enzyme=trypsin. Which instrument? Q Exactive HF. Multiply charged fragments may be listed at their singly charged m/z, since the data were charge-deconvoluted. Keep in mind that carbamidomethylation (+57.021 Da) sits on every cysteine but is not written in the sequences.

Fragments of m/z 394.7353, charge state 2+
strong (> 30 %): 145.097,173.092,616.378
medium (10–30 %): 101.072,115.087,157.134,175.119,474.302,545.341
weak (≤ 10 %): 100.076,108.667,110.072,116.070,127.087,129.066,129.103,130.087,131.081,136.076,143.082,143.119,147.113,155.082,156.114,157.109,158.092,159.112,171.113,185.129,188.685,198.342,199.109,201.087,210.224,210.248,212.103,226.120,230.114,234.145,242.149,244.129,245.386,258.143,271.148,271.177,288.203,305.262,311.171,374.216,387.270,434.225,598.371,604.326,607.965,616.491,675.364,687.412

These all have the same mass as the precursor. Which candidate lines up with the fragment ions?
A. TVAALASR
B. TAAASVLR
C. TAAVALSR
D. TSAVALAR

B, sequence TAAASVLR.

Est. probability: 0.99
Assignments: 175.12 y(1) +R, 288.20 y(2) +L, 387.27 y(3) +V, 474.30 y(4) +S, 545.34 y(5) +A, 616.38 y(6) +A, 687.41 y(7) +A, 173.09 b(2) +TA, 244.13 b(3) +A, 157.11 y(1)-H2O, 158.09 y(1)-NH3, 271.18 y(2)-NH3, 598.37 y(6)-H2O, 155.08 b(2)-H2O, 226.12 b(3)-H2O, 145.10 a(2), 115.09 int(AA-CO), 143.08 int(AA), 212.10 int(AAS-H2O), 230.11 int(AAS), 258.14 int(ASV)